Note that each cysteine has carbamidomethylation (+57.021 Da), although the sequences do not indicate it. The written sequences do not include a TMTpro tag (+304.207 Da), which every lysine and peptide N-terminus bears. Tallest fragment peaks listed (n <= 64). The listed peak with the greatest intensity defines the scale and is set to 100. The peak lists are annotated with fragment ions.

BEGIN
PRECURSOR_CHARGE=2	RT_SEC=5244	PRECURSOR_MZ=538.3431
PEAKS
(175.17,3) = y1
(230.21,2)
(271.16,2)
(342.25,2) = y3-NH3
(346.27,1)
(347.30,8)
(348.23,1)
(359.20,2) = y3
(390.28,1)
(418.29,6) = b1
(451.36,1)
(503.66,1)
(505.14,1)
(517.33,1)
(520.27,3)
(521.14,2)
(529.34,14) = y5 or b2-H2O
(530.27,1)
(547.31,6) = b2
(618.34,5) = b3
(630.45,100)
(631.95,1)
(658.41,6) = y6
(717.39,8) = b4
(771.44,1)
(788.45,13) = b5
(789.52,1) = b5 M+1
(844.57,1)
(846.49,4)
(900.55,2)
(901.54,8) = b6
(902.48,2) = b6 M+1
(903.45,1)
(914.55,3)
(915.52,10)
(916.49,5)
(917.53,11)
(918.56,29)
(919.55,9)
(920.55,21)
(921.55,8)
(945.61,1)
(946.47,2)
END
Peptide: LEAVALR
ID confidence: very high
Also possible: none close
Error: -0.5 ppm
Matched intensity: 24%
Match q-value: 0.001
Species: Homo sapiens
Stretches of unproven order: none

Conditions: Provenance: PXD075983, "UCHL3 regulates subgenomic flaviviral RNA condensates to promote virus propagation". Species of origin: Homo sapiens. Recorded for this sample: strain: HEK293; material: streptavidin pulldown of cell lysate; extract: biotinylated proteins (BASU proximity labelling, streptavidin enrichment); mixed conditions: ZIKV sfRNA-BoxB or control RNA motif, Zika virus or mock infection. The digest was prepared with trypsin. Instrument: Q Exactive HF; fragmentation: CID. Fragment tolerance: 0.5 m/z.